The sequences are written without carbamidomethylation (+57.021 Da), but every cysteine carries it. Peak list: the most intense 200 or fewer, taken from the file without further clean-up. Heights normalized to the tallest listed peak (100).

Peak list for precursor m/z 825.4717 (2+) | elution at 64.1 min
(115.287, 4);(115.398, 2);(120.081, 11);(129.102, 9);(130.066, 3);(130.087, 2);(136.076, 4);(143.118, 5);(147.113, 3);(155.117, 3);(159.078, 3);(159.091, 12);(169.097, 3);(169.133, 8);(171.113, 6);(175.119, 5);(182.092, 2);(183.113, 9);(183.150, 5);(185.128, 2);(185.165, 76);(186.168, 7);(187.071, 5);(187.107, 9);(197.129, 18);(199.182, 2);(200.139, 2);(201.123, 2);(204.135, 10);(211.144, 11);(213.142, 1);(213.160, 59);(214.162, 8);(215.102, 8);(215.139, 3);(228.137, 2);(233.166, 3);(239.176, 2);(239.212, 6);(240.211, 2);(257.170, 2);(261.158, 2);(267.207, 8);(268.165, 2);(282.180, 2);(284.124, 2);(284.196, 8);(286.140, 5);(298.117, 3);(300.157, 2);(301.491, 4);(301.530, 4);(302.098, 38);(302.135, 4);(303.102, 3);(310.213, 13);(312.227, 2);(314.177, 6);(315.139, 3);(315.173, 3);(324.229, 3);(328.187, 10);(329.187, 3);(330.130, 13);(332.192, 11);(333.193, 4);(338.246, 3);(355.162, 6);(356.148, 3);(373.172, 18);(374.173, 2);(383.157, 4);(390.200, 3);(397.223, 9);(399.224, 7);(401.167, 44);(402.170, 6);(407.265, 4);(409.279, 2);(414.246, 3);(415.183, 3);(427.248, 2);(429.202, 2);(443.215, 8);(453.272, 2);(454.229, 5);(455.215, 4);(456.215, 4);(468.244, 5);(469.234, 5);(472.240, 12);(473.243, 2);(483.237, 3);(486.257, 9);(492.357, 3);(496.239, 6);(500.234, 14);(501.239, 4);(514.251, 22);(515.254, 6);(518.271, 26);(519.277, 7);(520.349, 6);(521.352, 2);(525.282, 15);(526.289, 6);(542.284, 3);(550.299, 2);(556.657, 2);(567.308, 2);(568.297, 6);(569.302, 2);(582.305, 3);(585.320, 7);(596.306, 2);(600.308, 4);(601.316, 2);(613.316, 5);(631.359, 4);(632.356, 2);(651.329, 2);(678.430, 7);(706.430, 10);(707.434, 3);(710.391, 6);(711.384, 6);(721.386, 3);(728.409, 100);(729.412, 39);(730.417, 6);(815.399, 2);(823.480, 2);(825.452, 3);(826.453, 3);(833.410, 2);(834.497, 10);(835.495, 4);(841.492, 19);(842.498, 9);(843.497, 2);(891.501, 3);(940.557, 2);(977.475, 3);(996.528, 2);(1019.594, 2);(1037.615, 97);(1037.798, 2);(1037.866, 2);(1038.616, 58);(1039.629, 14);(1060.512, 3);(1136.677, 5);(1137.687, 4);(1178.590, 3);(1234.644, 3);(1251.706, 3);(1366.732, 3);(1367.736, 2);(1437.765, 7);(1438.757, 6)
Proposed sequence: IVADDVPVLPLWQGK
Reliability: near certain
Modified residues: none
Elemental formula: C78H124N18O21
Calculated monoisotopic mass: 1648.9188 Da
Precursor error: +6.1 ppm
Intensity explained: 72%
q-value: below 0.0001
Stretches of unproven order: I1-V2
Peak labels:
- y6, 728.409
- y9, 1037.615
- a2, 185.165
- b2, 213.160
- y9 isotope, 1038.616
- internal VADD, 401.167
- y6 isotope, 729.412
- internal ADD, 302.098
- y4, 518.271
- b5, 514.251
- y7, 841.492
- internal VP, 197.129
- internal PLWQ, 525.282
- internal DDV, 330.130
- internal PVL, 310.213
- Imm-W, 159.091
- y3, 332.192
- internal LP, 211.144
- y2, 204.135
- internal PVLPLW, 706.430
- y2-NH3, 187.107
- y7 isotope, 842.498
- a5, 486.257
- y1-H2O, 129.102
- internal PLW, 397.223
- internal DV, 215.102
- internal VP-CO, 169.133
- b3, 284.196
- b2 isotope, 214.162
- y13, 1437.765
- a2 isotope, 186.168
- b4, 399.224
- y4 isotope, 519.277
- a6, 585.320
- y13-H2O 2+, 710.391
- y6-NH3, 711.384
- internal PVLPL, 520.349
- internal VA, 171.113
- y13 isotope, 1438.757
- internal VADD isotope, 402.170
- internal PLWQ isotope, 526.289
- b5-H2O, 496.239
- b5 isotope, 515.254
- y6 2nd isotope, 730.417
- internal VAD, 286.140
- internal LP-CO, 183.150
- y10, 1136.677
- internal AD, 187.071
- b6, 613.316
- internal VA-CO, 143.118
- y5, 631.359
- internal PVLP, 407.265
- y10 isotope, 1137.687
- y3 isotope, 333.193
- internal LPL, 324.229
- internal PVLPLW isotope, 707.434
- internal PLWQG, 582.305
- y11, 1251.706
- y1, 147.113
- y12, 1366.732
- internal ADD isotope, 303.102
- y8, 940.557
- y12 isotope, 1367.736
- internal VPVL, 409.279
- internal PVLPL isotope, 521.352
- y1-NH3, 130.087
- y7 2nd isotope, 843.497
- y5 isotope, 632.356

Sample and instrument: Sample origin: Streptomyces peucetius subsp. caesius. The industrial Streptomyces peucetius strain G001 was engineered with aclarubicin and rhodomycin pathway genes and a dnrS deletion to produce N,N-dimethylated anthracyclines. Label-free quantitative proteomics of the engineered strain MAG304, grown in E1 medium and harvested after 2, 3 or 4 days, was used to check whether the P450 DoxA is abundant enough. Digestion of the proteins employed trypsin. Spectra were recorded on Q Exactive HF using HCD fragmentation.